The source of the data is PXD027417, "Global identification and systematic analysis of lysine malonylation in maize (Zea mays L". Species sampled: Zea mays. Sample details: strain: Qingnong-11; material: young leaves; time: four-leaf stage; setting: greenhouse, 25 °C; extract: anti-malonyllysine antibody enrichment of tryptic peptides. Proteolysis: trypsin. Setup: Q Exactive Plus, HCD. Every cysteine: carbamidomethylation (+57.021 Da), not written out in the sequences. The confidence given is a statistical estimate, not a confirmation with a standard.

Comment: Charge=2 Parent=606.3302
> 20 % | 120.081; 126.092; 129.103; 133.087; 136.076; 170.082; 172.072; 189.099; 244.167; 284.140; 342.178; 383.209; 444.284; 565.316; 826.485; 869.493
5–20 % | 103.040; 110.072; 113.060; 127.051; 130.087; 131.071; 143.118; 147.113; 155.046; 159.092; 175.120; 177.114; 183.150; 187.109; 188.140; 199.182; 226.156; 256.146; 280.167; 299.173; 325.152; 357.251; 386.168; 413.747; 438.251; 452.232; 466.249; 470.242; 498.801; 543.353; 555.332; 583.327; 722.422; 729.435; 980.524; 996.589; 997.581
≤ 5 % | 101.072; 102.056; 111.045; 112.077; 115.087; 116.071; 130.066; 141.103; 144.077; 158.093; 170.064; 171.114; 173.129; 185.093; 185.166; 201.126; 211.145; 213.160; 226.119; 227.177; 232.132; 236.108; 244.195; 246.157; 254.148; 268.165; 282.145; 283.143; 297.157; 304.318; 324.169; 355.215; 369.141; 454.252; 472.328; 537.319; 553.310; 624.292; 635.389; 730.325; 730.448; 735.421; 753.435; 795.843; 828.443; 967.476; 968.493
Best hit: GNK[Malonyl]PWVSLPK (prob. 99%)
PTMs: malonylation on K3
Mass error: +9.3 ppm
Backbone bonds with an ion: 8 of 9
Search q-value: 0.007
Order not shown by the fragments: G1-N2
Explained peaks: y7 (826.49), y2 (244.17), b2 (172.07), y1-H2O (129.10), y4 (444.28), int. PWV (383.21), int. PWVS (470.24), int. PWVSL (583.33), b3 (386.17), y1 (147.11), y6 (729.44), y2-H2O (226.16), y5 (543.35), y7^2 (413.75), b2-NH3 (155.05), y1-NH3 (130.09), y3 (357.25), imm W (159.09), b3-NH3 (369.14), a2 (144.08), b8 (968.49), y6 isotope (730.45)